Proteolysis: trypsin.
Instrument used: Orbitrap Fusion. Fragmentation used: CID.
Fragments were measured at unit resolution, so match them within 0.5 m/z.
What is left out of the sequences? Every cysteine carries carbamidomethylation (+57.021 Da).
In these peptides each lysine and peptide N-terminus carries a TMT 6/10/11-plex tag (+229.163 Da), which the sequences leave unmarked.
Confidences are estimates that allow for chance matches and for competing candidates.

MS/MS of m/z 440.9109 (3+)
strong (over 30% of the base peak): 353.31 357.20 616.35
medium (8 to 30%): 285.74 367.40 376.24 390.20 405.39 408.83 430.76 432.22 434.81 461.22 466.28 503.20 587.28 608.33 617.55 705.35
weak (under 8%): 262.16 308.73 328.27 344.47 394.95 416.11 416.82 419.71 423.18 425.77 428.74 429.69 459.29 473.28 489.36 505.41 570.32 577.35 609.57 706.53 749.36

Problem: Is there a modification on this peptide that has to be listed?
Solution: No.

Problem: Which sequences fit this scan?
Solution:
  SADLPFAQSR [99%]

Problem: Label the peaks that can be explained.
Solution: {"262.16": "y2", "390.20": "y3", "461.22": "y4", "608.33": "y5", "705.35": "y6", "353.31": "y6^2", "503.20": "b3", "616.35": "b4", "357.20": "b5^2", "430.76": "b6^2", "466.28": "b7^2", "706.53": "y6+i"}

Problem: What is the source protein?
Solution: Thiol peroxidase (tpx, P0A864), residues 84 to 93.